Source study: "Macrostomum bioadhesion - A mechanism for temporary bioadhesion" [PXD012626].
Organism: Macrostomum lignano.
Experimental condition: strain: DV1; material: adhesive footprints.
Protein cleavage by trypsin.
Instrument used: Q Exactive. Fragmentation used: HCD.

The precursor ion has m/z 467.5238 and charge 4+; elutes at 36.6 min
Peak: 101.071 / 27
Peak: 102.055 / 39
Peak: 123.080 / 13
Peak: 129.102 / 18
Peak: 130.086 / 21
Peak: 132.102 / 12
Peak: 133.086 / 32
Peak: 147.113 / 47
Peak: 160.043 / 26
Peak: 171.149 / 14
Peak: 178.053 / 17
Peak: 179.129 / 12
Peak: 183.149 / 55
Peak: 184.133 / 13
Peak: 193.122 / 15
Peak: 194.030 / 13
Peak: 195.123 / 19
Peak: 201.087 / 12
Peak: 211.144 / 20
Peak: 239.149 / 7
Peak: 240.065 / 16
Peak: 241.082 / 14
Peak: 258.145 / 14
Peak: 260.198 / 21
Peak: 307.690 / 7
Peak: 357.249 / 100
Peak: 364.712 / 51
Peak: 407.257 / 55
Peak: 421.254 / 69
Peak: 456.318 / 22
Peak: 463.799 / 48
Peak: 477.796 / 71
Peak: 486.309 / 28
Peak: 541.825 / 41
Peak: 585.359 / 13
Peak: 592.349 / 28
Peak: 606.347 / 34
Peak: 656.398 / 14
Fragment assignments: 147.113 y1 | 260.198 y2 | 357.249 y3 | 179.129 y3^2 | 456.318 y4 | 585.359 y5 | 656.398 y6 | 307.690 b5^2 | 364.712 b6^2 | 421.254 b7^2 | 477.796 b8^2 | 541.825 b9^2 | 606.347 b10^2 | 129.102 y1-H2O | 130.086 y1-NH3 | 183.149 int PI-CO | 201.087 int EA | 211.144 int PI | 101.071 immonium Q | 102.055 immonium E
Assignment: RSTLRNLLQEAEVPIK (99%)
Elemental formula: C81H143N25O25; Monoisotopic mass: 1866.0687 Da; Precursor mass error: -1.4 ppm; Bond coverage: 11 of 15; Residues whose order the peaks leave open: R1-R5